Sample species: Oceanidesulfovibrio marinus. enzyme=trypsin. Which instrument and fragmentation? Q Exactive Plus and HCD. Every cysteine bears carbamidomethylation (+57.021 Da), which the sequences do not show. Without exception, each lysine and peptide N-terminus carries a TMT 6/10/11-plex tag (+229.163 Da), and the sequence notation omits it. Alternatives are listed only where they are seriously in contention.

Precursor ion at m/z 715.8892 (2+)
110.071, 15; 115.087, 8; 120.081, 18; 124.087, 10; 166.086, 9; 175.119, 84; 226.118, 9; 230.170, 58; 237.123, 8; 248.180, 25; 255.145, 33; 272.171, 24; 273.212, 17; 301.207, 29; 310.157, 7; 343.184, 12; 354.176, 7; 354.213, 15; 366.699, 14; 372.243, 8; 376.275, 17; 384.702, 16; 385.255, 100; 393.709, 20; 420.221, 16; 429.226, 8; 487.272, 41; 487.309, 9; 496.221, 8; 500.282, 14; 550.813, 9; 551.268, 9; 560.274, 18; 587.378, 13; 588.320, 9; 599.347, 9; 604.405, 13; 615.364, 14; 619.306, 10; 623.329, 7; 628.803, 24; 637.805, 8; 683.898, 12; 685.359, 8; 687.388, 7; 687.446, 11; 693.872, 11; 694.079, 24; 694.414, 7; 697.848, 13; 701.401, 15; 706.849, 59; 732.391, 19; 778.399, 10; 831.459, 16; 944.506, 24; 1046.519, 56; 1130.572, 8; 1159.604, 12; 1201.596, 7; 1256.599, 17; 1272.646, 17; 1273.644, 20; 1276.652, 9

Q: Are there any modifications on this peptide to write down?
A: None.

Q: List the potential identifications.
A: AADTLTEDLPR
Confidence: confident, 99%

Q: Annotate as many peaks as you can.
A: 175.119 y1, 230.170 whole tag, 255.145 y2-17, 272.171 y2, 273.212 a1, 301.207 b1, 372.243 b2, 385.255 y3, 487.272 b3, 500.282 y4, 588.320 b4, 701.401 b5, 944.506 y8, 1046.519 b8, 1130.572 y10, 1159.604 b9

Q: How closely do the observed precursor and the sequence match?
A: With a calculated m/z of 715.8881, the error comes to +1.6 ppm.

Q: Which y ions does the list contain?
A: y1, y2, y3, y4, y8 and y10.

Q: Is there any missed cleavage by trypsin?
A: No missed sites.

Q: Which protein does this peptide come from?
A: Radical SAM core domain-containing protein (DQK91_13165, A0A6P1ZER9), residues 193 to 203; the same sequence is also encoded elsewhere (other genes: 1).